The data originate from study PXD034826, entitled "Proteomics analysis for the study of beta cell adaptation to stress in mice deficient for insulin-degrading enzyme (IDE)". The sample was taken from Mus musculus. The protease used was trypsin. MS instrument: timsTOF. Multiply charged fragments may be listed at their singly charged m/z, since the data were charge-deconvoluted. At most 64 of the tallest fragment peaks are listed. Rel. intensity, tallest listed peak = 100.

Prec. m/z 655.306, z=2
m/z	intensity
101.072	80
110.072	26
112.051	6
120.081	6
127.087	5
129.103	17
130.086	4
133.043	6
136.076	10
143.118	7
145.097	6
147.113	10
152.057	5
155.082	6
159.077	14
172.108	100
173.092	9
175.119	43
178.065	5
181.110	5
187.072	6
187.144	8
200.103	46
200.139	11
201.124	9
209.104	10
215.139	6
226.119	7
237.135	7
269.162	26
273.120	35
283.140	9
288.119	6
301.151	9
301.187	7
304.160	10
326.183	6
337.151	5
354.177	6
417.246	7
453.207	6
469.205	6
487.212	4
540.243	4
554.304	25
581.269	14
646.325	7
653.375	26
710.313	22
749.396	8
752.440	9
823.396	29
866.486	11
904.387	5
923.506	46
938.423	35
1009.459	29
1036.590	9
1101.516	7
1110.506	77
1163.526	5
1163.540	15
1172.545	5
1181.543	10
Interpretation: [Carbamidomethyl]-AATADLEQYDR, more likely than not
Neutral mass: 1308.597 Da
Assigned peaks:
101.072 → a1
136.076 → imm Y
145.097 → internal AT-28
155.082 → internal AT-18
159.077 → internal AD-28
172.108 → a2
173.092 → internal AT
175.119 → y1
187.072 → internal AD
200.103 → b2
273.120 → y2-17
283.140 → b3-18
288.119 → internal TAD
301.151 → b3
354.177 → b4-18
453.207 → y3
469.205 → b5-18
487.212 → b5
581.269 → y4
710.313 → y5
823.396 → y6
938.423 → y7
1009.459 → y8
1110.506 → y9
1163.526 → y10-18
1181.543 → y10